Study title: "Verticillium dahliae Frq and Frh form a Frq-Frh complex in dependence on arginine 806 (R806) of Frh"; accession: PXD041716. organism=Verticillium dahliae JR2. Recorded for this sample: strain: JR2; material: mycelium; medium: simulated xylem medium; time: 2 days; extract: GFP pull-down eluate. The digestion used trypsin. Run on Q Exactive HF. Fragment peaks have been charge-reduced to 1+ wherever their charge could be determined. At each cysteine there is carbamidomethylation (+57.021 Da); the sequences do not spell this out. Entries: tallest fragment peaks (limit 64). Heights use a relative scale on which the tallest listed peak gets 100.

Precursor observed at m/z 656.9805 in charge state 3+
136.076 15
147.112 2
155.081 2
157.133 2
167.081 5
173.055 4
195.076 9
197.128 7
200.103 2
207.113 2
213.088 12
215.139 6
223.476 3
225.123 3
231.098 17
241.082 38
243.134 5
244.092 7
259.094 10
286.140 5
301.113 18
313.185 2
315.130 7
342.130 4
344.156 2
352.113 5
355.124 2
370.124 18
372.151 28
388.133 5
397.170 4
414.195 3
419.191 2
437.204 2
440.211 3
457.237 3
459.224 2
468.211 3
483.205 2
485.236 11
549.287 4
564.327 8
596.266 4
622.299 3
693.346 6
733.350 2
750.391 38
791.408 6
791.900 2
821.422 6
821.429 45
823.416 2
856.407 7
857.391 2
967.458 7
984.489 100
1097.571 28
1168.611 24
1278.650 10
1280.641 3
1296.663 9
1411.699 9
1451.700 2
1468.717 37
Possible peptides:
* EEELGDQAIYAGENFRK [99%]
Modifications: none; Calculated monoisotopic mass: 1967.9225 Da; Explained intensity: 81%; Backbone bonds with an ion: 12 of 16; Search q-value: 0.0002; From protein: Enolase (BJF96_g7533, A0A2J8FR21); Location: 418-434; Neutral mass: 1967.920 Da; Order taken from the database: G12-E13, N14-R16
Marked peaks: y1 (147.112) | y4 (564.327) | y6 (750.391) | y7 (821.429) | y8 (984.489) | y9 (1097.571) | y9 2+ (549.287) | y10 (1168.611) | y11 (1296.663) | y12 (1411.699) | y13 (1468.717) | y14 2+ (791.408) | b2 (259.094) | b3 (388.133) | y6-NH3 (733.350) | y8-NH3 (967.458) | y11-H2O (1278.650) | y13-NH3 (1451.700) | b2-H2O (241.082) | b3-H2O (370.124) | b4-H2O (483.205) | a2 (231.098) | internal GD (173.055) | internal QA (200.103) | internal EL-CO (215.139) | internal EL-H2O (225.123) | internal EL (243.134) | internal DQ (244.092) | internal LGD (286.140) | internal GDQ (301.113) | internal QAI (313.185) | internal DQA (315.130) | internal GDQA (372.151) | internal LGDQ (414.195) | immonium Y (136.076)